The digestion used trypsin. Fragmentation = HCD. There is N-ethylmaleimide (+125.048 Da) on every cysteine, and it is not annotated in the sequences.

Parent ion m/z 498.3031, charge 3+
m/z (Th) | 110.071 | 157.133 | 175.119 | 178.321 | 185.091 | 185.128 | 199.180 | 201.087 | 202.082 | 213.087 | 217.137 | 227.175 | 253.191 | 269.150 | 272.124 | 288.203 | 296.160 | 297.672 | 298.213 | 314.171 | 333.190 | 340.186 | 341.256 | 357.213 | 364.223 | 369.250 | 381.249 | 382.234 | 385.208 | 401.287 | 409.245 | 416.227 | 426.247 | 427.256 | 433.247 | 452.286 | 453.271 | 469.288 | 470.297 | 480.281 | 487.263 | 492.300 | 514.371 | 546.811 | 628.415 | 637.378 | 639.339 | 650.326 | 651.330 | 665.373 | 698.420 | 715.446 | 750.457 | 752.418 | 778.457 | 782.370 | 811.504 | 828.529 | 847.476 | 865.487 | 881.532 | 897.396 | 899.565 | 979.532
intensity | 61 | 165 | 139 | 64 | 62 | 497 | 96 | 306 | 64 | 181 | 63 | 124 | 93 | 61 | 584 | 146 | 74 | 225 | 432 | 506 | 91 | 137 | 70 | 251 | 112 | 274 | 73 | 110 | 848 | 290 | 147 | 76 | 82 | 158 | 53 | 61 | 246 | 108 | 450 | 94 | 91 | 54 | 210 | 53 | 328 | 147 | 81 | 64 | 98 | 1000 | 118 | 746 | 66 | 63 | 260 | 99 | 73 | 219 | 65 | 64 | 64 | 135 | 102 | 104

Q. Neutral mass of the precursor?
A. Neutral mass = 3 × (m/z − 1.00728) = 1491.887 Da.

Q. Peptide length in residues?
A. Residue count: 14.

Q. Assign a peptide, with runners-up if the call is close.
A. RPTAAPALSNLILR
Certainty: almost certain

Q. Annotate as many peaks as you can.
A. 175.12: y_1, 288.20: y_2, 297.67: b_6 2+, 333.19: b_7 2+, 401.29: y_3, 426.25: b_4, 433.25: b_9 2+, 492.30: precursor-H2O 3+, 514.37: y_4, 546.81: b_11 2+, 628.42: y_5, 637.38: a_7, 665.37: b_7, 698.42: y_6-NH3, 715.45: y_6, 750.46: a_8, 778.46: b_8, 811.50: y_7-NH3, 828.53: y_7, 847.48: b_9-H2O, 865.49: b_9, 899.57: y_8, 979.53: b_10

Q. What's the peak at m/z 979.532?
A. m/z 979.532 corresponds to b_10, i.e. the first 10 residues (RPTAAPALSN), charge 1+.

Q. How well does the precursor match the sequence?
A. The calculated m/z comes out at 498.3035, for an error of -0.7 ppm.

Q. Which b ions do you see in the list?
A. b4, b6, b7, b8, b9, b10 and b11.